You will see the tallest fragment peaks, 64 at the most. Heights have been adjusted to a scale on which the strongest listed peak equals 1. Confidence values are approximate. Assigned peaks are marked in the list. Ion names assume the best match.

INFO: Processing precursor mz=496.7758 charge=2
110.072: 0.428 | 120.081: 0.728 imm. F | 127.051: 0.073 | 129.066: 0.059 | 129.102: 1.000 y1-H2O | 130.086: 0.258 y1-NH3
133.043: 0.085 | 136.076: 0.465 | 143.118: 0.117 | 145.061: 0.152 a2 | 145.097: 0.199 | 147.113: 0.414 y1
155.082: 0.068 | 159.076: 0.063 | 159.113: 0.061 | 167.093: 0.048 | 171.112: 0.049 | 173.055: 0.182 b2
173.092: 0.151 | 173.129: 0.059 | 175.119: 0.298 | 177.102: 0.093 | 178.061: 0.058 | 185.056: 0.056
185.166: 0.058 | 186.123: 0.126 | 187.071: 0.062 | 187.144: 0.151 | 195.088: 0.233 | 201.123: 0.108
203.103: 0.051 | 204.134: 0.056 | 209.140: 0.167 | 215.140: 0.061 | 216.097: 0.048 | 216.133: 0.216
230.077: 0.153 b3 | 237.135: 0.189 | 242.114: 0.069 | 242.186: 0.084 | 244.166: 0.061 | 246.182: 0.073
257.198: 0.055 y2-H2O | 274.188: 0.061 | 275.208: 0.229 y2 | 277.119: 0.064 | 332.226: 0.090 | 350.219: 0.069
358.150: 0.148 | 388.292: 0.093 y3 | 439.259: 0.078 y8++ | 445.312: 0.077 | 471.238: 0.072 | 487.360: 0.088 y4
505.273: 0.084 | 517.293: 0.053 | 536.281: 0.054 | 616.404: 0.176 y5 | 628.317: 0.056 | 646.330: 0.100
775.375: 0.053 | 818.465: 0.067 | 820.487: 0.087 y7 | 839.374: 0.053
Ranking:
- DGGFEVIKK, 99%
Backbone bonds with an ion: 8 of 8; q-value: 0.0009; Organism: Brachypodium distachyon; Residues whose order the peaks leave open: none

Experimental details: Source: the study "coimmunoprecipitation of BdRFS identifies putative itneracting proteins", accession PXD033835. The sample was taken from Brachypodium distachyon. Sample details: material: leaf; health: healthy; extract: co-immunoprecipitation eluate, in-gel trypsin digest. Proteins were digested with trypsin. Fragmentation: HCD; instrument: Q Exactive HF.